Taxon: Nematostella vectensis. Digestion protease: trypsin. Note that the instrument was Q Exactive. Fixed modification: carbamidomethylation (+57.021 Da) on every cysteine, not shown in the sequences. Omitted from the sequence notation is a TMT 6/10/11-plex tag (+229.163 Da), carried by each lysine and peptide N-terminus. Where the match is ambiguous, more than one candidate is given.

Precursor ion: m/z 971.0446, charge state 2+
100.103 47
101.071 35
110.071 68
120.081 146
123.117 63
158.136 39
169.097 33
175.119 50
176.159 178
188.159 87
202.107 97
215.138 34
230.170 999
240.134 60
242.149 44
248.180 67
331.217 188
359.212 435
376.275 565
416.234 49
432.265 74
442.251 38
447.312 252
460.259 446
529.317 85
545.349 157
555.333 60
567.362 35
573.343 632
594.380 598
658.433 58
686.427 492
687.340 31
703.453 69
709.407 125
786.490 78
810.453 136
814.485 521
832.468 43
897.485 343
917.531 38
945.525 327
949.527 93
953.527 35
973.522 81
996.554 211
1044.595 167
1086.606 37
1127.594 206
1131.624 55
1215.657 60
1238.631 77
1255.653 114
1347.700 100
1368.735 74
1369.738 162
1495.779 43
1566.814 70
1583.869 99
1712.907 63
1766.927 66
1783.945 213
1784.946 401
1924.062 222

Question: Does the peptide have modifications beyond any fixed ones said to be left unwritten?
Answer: No, nothing to report.

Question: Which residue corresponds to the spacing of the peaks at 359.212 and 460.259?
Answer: The spacing of 101.047 matches threonine (T), whose residue mass is 101.048.

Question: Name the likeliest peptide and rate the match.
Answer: ETLLQMVSTDFAK
Posterior probability: 0.99

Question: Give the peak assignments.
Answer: Q immonium 101.071 | F immonium 120.081 | TL internal 215.138 | cleaved tag 230.170 | LQ internal 242.149 | a1 331.217 | b1 359.212 | y1 376.275 | a2 432.265 | b2-H2O 442.251 | y2 447.312 | b2 460.259 | a3 545.349 | b3-H2O 555.333 | b3 573.343 | y3 594.380 | a4 658.433 | b4 686.427 | y4 709.407 | a5 786.490 | y5 810.453 | b5 814.485 | y6 897.485 | a6 917.531 | b6 945.525 | y7 996.554 | b7 1044.595 | y8 1127.594 | b8 1131.624 | b9-NH3 1215.657 | y9-NH3 1238.631 | y9 1255.653 | b10 1347.700 | y10 1368.735

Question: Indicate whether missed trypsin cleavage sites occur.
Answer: No, none.

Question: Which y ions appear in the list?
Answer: y1, y2, y3, y4, y5, y6, y7, y8, y9 and y10.